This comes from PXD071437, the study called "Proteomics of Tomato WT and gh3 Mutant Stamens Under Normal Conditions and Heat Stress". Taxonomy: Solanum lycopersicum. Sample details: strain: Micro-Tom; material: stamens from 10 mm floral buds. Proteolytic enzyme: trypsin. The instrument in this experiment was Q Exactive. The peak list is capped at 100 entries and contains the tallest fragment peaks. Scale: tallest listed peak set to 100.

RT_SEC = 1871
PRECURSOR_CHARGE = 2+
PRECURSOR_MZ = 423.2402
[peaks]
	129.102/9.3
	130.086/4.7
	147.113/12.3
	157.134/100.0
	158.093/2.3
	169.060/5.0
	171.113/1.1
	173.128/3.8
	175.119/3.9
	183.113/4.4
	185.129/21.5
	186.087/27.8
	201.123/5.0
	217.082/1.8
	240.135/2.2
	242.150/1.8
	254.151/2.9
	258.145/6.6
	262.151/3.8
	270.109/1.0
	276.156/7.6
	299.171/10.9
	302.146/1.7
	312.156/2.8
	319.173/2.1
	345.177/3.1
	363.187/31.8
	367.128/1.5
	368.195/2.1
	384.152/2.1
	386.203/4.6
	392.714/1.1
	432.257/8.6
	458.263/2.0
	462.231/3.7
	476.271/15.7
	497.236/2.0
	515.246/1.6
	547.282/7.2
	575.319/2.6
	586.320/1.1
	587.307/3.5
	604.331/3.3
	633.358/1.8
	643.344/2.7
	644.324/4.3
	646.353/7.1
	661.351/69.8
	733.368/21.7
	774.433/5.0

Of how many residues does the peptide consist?
8 amino acid residues.

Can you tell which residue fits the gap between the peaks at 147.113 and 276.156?
The step is 129.043; glutamate (E) has residue mass 129.043 and matches it.

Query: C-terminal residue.
K = lysine.

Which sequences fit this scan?
ALGQISEK [99%]

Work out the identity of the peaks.
147.113 (y1), 276.156 (y2), 363.187 (y3), 476.271 (y4), 604.331 (y5), 661.351 (y6), 774.433 (y7), 185.129 (b2), 242.150 (b3), 129.102 (y1-H2O), 130.086 (y1-NH3), 258.145 (y2-H2O), 345.177 (y3-H2O), 458.263 (y4-H2O), 586.320 (y5-H2O), 587.307 (y5-NH3), 643.344 (y6-H2O), 644.324 (y6-NH3), 157.134 (a2), 158.093 (int GQ-CO), 171.113 (int LG), 173.128 (int IS-CO), 183.113 (int IS-H2O), 186.087 (int GQ), 201.123 (int IS), 217.082 (int SE), 299.171 (int LGQ), 386.203 (int GQIS)